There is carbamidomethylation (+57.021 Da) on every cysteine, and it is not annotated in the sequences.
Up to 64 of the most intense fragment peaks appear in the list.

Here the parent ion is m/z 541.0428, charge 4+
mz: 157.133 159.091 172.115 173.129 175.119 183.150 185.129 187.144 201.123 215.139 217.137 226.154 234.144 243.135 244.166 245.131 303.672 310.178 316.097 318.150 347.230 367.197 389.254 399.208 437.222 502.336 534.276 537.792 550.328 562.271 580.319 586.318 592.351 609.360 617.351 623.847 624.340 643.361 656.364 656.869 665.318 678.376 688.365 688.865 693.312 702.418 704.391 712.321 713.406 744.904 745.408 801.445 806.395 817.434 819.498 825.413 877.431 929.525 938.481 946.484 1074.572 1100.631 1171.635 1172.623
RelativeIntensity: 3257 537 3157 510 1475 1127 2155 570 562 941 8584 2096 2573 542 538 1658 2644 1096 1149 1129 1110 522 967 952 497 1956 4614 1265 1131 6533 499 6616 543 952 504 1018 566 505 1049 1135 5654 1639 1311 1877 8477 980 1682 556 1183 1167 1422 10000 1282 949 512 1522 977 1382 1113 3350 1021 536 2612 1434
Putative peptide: GRAGGYMIALPKEDQNLLSK (0.99)
Bond coverage: 12 of 19; Protein: ATP-dependent zinc metalloprotease FtsH (ftsH, A0AAX1K1F0); Species: Streptococcus mutans; Neutral mass: 2160.142 Da; Stretches of unproven order: G1-G5, Q15-L17, S19-K20
Peaks accounted for: b7 at 693.312, y10(2+) at 586.318, b6 at 562.271, a7 at 665.318, a6 at 534.276, y8 at 946.484, y10 at 1171.635, y2 at 234.144, y12(2+) at 678.376, b8 at 806.395, y9(2+) at 537.792, y3 at 347.230, y9 at 1074.572, y6 at 702.418, b9 at 877.431, b5 at 399.208, y7 at 817.434, internal PKEDQN at 712.321

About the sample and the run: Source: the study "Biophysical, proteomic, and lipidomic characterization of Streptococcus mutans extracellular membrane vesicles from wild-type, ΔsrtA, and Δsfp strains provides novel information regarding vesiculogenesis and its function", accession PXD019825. Derived from Streptococcus mutans serotype C. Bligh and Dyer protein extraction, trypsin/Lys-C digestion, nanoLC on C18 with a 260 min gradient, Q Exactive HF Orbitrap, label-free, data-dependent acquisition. Recorded for this sample: material: cytoplasmic membrane; medium: Terleckyj defined medium; genotype: wild type. The proteins had been digested by trypsin. Which instrument? Q Exactive HF.